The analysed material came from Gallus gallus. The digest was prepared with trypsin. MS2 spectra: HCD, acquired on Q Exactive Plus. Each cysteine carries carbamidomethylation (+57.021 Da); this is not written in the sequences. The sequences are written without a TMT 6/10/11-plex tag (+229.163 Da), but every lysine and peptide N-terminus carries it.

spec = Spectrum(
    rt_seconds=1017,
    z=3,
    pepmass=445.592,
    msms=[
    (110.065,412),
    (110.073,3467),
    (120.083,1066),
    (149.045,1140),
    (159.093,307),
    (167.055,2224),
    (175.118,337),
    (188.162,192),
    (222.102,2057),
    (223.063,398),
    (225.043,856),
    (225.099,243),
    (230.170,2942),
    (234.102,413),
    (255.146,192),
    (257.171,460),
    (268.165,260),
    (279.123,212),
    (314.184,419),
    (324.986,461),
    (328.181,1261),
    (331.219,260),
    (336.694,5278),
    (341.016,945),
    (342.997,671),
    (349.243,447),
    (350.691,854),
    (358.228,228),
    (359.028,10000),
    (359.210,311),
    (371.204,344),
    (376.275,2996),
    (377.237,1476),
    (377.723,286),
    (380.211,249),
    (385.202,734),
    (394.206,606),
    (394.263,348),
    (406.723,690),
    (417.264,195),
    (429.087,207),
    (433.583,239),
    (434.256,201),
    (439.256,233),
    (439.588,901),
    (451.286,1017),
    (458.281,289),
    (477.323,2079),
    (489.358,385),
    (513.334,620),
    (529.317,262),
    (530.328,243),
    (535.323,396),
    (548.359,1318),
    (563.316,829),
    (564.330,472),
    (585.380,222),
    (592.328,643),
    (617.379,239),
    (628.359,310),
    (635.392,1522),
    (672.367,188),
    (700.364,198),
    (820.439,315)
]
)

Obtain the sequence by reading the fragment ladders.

Neutral mass 1333.754 Da (precursor m/z 445.592, 3+).

y ions: C-terminus first, starting mass water plus a proton (19.018):
y1 376.275: +357.257 = K(+229.16)
y2 477.323: +101.048 = T
y3 548.359: +71.036 = A
y4 635.392: +87.033 = S
From the last y ion up to MH+: 699.37 = a gap, not read here

Here is the b series, read from the N-terminus and starting from a proton (1.007):
b1 377.237: +376.230 = F with the terminal +229.16
b2 563.316: +186.079 = W

Joining the ladders at b 563.316 and y 635.392: 137.06 = H

Matched to FWHSATK, 1333.755 Da calc.

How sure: 0.99
Annotated peaks:
  376.275 y(1)
  477.323 y(2)
  548.359 y(3)
  635.392 y(4)
  377.237 b(1)
  563.316 b(2)
  350.691 b(3)^2
  394.206 b(4)^2
  617.379 y(4)-H2O
  377.723 y(5)-H2O^2
  385.202 b(4)-H2O^2
  349.243 a(1)
  535.323 a(2)
  439.588 precursor-H2O^3
  110.073 immonium H
  120.083 immonium F
  159.093 immonium W
  230.170 whole tag